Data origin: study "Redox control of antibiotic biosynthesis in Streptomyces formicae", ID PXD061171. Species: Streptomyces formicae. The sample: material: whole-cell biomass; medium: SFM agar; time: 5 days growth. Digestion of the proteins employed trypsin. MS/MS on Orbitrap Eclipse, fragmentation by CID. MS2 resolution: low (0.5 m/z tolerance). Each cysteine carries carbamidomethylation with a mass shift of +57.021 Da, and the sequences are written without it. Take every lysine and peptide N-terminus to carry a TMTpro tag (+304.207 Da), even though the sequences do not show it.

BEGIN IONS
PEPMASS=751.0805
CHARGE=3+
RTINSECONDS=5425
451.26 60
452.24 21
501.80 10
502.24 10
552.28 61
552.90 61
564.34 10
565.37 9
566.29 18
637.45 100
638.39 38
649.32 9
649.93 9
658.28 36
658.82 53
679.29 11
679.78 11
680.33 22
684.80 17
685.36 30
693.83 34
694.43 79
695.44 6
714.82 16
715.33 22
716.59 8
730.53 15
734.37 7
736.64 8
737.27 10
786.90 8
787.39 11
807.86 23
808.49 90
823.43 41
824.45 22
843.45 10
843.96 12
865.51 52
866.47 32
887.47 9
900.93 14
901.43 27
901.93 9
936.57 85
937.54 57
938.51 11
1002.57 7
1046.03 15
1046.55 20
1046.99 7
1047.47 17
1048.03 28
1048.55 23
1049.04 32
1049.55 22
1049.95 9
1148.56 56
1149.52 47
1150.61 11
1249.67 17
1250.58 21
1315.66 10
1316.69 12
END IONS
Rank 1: FLEEIPDTHLDWK (firm)
PTMs: only the fixed ones
Molecular formula: C93[13C]14H161N19[15N]4O29
Taxon: Streptomyces formicae
What each peak is: 451.26 y1, 501.80 y5++, 552.28 y6++, 637.45 y2, 638.39 y2 13C, 658.82 y8++, 693.83 b9++, 694.43 b3, 695.44 b3 13C, 714.82 y9++, 734.37 y3-H2O, 807.86 b11++, 823.43 b4, 824.45 b4 13C, 843.96 y11++, 865.51 y4, 866.47 y4 13C, 901.43 b12++, 936.57 b5, 937.54 b5 13C, 1002.57 y5, 1148.56 b7, 1149.52 b7 13C, 1249.67 b8, 1315.66 y8